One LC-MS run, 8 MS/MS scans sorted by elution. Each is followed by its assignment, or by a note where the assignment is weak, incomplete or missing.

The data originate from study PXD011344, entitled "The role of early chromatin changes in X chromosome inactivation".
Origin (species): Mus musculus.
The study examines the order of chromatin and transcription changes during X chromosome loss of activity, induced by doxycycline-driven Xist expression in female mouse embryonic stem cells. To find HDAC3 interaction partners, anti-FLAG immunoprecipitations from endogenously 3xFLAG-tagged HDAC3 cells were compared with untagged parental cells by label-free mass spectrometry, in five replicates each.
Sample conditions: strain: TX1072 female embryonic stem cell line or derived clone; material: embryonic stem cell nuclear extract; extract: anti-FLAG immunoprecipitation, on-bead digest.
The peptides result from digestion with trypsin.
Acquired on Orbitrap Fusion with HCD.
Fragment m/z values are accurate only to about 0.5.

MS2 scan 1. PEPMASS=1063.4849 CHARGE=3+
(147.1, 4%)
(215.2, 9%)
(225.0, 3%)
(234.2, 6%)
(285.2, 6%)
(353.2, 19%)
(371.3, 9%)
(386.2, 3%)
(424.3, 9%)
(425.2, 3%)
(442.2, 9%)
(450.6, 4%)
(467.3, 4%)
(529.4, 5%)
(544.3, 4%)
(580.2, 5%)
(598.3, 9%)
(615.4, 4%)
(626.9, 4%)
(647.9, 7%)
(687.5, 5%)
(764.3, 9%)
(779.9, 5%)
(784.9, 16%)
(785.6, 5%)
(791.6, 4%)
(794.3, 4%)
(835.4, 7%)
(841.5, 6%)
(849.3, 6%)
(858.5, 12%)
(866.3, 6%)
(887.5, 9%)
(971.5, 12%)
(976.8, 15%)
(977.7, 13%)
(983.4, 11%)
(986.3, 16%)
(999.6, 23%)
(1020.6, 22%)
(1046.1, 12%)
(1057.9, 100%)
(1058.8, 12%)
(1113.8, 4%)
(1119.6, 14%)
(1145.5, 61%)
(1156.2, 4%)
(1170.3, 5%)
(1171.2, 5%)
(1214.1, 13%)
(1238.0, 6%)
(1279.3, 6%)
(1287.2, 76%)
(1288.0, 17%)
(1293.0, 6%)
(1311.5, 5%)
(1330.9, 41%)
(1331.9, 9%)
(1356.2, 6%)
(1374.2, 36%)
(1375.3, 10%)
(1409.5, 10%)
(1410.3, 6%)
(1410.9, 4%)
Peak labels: y1 (147.1); y2 (234.2); y5 (615.4); y7 (849.3); y19 2+ (1145.5); y19 3+ (764.3); y21 2+ (1287.2); y21 3+ (858.5); y22 2+ (1330.9); y22 3+ (887.5); y23 2+ (1374.2); y24 2+ (1409.5); y26 3+ (1020.6); b3 (371.3); b4 (442.2); b5 (529.4); b21 2+ (1214.1); b23 2+ (1356.2); b2-H2O (225.0); b3-H2O (353.2); b4-H2O (424.3); a2 (215.2); b6-H2O or y5-NH3 (598.3); precursor-H2O 3+ (1057.9)
Candidates:
  ELQASSPWPGHQYRDQ[+0.9840]QTQTSFHEDSK (0.25)
  ELQASSPWPGHQYRDQQTQ[+0.9840]TSFHEDSK (0.20)
  ELQASSPWPGHQ[+0.9840]YRDQQTQTSFHEDSK (0.20)
  ELQASSPWPGHQYRDQQ[+0.9840]TQTSFHEDSK (0.20)

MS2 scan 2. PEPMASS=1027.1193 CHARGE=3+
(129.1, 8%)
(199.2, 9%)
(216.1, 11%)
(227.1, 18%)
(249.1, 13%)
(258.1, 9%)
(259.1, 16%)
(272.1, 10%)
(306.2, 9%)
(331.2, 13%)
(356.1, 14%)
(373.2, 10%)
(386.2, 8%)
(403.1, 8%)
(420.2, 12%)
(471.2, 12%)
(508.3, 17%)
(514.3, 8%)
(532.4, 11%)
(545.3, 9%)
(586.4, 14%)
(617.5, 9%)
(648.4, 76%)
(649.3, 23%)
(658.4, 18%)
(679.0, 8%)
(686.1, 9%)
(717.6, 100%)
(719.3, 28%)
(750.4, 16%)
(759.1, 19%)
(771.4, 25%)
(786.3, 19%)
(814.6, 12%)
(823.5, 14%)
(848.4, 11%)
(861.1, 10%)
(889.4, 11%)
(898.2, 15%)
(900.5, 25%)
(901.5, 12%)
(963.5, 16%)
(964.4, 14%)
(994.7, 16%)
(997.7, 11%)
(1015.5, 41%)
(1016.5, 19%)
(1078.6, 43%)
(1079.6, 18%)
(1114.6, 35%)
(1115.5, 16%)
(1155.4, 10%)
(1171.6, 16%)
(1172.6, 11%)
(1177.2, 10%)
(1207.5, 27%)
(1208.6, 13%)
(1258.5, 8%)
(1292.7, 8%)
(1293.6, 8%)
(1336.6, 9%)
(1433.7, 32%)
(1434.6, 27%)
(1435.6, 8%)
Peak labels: y5 (648.4); y6 (719.3); y7 (848.4); y8 (963.5); y9 (1078.6); y10 (1207.5); y11 (1336.6); y12 (1433.7); y12 2+ (717.6); b4 (545.3); b5 (658.4); b6 (771.4); b7 (900.5); b8 (1015.5); b8 2+ (508.3); b9 (1114.6); b10 (1171.6); b10 2+ (586.4); b13 2+ (759.1); b14 2+ (823.5); y1-H2O (129.1); b14-H2O 2+ (814.6); b11 or y22-H2O 2+ (1258.5); y5 isotope (649.3); b7 isotope (901.5); b8 isotope (1016.5); y9 isotope (1079.6); b9 isotope (1115.5); b10 isotope (1172.6); y10 isotope (1208.6); y12 isotope (1434.6)
Candidates:
  QREMLLEDVGSEEEPEEDDEAPFQEK via the M+1 peak (0.98)

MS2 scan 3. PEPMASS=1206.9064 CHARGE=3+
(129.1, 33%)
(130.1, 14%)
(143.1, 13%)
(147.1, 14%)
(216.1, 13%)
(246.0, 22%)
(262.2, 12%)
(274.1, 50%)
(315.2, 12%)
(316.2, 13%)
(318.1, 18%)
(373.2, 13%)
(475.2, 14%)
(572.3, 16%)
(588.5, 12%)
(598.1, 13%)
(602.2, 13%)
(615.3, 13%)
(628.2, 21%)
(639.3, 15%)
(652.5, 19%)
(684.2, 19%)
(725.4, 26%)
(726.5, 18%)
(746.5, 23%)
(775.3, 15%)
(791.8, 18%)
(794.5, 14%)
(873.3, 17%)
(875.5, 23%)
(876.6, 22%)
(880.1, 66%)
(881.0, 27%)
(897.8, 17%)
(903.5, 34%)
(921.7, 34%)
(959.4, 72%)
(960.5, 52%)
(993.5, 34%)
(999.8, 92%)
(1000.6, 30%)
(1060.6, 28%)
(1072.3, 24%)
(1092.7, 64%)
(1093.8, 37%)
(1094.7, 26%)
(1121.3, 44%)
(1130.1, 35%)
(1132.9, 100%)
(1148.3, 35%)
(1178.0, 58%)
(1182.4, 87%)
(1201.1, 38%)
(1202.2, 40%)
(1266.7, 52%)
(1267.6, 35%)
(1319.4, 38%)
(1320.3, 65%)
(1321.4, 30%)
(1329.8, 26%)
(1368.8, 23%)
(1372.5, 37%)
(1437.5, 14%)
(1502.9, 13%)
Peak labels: y1 (147.1); y11 (1266.7); y16 2+ (921.7); y17 3+ (652.5); y20 2+ (1121.3); y25 2+ (1372.5); y31 3+ (1178.0); b2 (274.1); b3 (373.2); b5 (615.3); b6 (746.5); b7 (875.5); y1-H2O (129.1); b5-NH3 (598.1); b9-H2O (1072.3); y2 or a2 (246.0); y11 isotope (1267.6)
Candidates:
  SWVNQMESQTGEASKLPYDVTPEQALSHEEVK via the M+1 peak (0.55)
  SWVNQMESQTGEASKLPYDVTPEQ[+0.9840]ALSHEEVK (0.15)
  SWVNQMESQ[+0.9840]TGEASKLPYDVTPEQALSHEEVK (0.10)

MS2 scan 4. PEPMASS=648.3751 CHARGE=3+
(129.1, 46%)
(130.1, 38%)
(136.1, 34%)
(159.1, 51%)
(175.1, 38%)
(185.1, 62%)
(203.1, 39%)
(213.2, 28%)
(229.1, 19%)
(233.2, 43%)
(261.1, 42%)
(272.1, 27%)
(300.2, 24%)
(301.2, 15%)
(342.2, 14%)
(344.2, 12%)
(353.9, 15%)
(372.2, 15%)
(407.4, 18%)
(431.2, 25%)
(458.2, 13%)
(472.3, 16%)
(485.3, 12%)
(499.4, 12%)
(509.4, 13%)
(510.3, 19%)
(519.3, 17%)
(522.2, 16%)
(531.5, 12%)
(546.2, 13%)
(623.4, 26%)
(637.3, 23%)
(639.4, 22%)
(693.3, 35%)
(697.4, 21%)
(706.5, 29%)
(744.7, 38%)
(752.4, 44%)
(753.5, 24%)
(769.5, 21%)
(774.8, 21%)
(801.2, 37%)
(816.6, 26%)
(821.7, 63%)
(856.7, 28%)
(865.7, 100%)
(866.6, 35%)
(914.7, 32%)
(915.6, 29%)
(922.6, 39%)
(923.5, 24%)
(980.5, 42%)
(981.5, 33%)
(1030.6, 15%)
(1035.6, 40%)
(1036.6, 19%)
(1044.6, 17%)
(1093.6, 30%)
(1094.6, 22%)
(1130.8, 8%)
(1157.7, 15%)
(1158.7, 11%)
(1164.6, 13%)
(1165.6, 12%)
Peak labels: y5 (531.5); y9 (1030.6); y13 2+ (744.7); y14 2+ (801.2); y15 2+ (865.7); y16 2+ (914.7); b2 (213.2); b3 (342.2); b12 2+ (706.5); y1-H2O (129.1); b12-H2O 2+ (697.4); a2 (185.1)
Candidates:
  LVELEQSILEKESAILK via the M+1 peak (0.55)

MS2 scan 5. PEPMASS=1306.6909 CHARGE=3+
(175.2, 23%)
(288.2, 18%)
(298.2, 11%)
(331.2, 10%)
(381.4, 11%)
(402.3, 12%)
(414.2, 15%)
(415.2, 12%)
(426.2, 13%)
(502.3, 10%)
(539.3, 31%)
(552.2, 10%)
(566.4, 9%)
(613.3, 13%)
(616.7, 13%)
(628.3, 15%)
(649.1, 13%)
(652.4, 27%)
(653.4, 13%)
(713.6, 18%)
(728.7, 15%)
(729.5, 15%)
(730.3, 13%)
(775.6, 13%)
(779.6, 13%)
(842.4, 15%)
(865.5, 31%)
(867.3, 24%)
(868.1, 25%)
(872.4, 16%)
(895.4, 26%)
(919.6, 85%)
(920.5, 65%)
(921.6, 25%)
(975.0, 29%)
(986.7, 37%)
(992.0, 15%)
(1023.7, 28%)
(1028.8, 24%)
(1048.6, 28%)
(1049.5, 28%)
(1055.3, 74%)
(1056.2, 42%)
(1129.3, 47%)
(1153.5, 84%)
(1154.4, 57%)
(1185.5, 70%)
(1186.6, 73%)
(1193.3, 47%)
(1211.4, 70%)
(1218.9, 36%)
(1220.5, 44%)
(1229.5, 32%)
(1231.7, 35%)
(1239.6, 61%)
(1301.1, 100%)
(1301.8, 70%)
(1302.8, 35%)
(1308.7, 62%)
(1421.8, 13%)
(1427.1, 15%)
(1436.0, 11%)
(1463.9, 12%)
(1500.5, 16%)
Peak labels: y1 (175.2); y3 (402.3); y4 (539.3); y5 (652.4); y8 (919.6); y9 (1048.6); y10 (1185.5); y15 2+ (867.3); y20 2+ (1153.5); b11 2+ (616.7); b16 2+ (872.4); b18 2+ (986.7); b21 2+ (1129.3); b23 2+ (1229.5); b26 2+ (1436.0); b27 2+ (1500.5); b24-H2O 2+ (1301.8); y2 or b3 (288.2); b13 2+ or b20 3+ (729.5); y32 3+ or b33 3+ (1211.4); b26-H2O 2+ or b26-NH3 2+ (1427.1); precursor-H2O 3+ (1301.1); y5 isotope (653.4)
Candidates:
  TGELPHLRN[+0.9840]PDILVGENDLTALSYLHEPAVLHNLR (0.65)

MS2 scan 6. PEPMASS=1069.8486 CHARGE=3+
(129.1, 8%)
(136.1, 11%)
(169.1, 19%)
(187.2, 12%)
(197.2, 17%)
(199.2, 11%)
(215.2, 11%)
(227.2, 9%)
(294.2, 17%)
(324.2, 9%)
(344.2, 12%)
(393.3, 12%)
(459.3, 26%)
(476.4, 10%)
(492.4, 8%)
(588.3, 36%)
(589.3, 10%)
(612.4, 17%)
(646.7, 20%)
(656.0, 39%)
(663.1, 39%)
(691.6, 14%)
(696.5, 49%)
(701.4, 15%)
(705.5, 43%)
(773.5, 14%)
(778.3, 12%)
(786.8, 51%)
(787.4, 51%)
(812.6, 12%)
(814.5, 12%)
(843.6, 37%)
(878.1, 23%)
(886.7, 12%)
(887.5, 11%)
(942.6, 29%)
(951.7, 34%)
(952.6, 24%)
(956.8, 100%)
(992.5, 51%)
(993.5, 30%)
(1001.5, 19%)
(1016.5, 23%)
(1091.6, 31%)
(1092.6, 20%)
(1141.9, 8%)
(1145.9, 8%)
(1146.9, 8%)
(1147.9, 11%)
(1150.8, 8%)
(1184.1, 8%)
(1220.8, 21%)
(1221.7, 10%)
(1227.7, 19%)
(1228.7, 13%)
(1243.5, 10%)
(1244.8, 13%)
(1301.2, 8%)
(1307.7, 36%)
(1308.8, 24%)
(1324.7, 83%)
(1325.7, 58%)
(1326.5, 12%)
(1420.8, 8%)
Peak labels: y2 (294.2); y3 (393.3); y4 (492.4); y9 (992.5); y10 (1091.6); y11 (1220.8); y12 (1307.7); y13 (1420.8); b2 (215.2); b15 2+ (812.6); b23 2+ (1244.8); y1-H2O (129.1); y6-H2O (701.4); a2 (187.2); b2-H2O or y3 2+ (197.2); Y immonium (136.1); y9 isotope (993.5); y10 isotope (1092.6)
Candidates:
  LTPPVQEEMGHCDSVYLSEVGDTQVVVFK via the M+1 peak (0.60)
  LTPPVQ[+0.9840]EEMGHCDSVYLSEVGDTQVVVFK (0.25)

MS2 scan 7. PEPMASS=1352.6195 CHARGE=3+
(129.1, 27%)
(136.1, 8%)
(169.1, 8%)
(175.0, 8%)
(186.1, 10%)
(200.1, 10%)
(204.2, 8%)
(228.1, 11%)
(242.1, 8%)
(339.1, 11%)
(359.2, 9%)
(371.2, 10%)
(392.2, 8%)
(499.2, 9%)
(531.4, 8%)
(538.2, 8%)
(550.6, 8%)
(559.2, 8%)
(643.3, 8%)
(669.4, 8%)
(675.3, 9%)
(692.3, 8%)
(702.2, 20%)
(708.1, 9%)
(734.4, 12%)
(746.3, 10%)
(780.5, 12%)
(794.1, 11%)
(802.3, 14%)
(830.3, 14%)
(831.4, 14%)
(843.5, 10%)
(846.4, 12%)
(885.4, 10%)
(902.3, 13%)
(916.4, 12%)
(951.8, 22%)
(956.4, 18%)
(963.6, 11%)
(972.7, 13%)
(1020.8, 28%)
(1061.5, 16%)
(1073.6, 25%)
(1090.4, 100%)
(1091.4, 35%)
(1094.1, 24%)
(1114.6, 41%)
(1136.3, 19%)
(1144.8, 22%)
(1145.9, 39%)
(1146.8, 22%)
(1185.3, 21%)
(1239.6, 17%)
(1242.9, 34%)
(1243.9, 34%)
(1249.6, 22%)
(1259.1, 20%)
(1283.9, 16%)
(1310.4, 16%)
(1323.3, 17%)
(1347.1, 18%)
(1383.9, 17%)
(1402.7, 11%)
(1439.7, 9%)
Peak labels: y2 (204.2); y9 (846.4); y11 (1090.4); b2 (228.1); b7 (734.4); b11 (1239.6); b12 (1402.7); b12 2+ (702.2); b17 2+ (1020.8); b18 2+ (1094.1); b19 2+ (1144.8); b21 2+ (1259.1); b22 2+ (1323.3); y2-H2O (186.1); y4-H2O (371.2); b3-NH3 (339.1); b20-H2O 2+ (1185.3); b21-H2O 2+ (1249.6); a2 (200.1); Y immonium (136.1); y11 isotope (1091.4)
Candidates:
  NLKPAPIKVYDYYETDEFTVEEYSAPFSD[-18.0106]GSEQGNA (0.10)
  NLKPAPIKVYDYYETDEFTVEEYSAPFSDGSE[-18.0106]QGNA (0.10)
  NLKPAPIKVYDYYETDEFTVEEYSAPFS[-18.0106]DGSEQGNA (0.05)
  NLKPAPIKVYDYYETDEFTVEEYSAPFSDGS[-18.0106]EQGNA (0.05)

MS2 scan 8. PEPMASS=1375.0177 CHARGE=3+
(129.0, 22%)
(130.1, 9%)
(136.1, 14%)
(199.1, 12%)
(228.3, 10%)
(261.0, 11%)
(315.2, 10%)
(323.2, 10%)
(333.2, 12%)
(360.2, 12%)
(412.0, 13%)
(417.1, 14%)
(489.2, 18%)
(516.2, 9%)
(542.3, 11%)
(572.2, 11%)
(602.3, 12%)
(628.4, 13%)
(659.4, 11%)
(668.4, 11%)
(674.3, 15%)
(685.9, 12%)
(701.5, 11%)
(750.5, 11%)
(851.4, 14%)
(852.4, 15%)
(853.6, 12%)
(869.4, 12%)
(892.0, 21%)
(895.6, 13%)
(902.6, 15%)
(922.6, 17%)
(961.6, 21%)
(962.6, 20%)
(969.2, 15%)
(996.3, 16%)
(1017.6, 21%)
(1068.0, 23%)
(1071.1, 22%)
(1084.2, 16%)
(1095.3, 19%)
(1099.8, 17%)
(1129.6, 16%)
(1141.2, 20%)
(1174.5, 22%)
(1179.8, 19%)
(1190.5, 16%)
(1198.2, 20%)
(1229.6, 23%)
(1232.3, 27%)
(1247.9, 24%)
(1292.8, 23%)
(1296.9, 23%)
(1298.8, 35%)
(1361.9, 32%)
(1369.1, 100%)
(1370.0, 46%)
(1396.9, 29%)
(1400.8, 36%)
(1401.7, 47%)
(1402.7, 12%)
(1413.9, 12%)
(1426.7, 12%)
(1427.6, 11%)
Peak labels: y3 (333.2); y5 (489.2); y6 (602.3); y7 (659.4); y11 (961.6); y15 (1400.8); y16 2+ (750.5); y27 2+ (1396.9); b6 (674.3); b11 (1229.6); b16 2+ (851.4); b22 2+ (1247.9); b24 2+ (1361.9); y2-H2O (228.3); y3-H2O (315.2); b5-NH3 (542.3); b33 3+ or b21 2+ (1174.5); precursor-H2O 3+ (1369.1)
Candidates:
  ETKAEDEDVVLTPDGTREFLTFEVPLNDSGSAGLGVSVK via the M+1 peak (0.70)
  ETKAEDEDVVLTPDGTR[+0.9840]EFLTFEVPLNDSGSAGLGVSVK (0.10)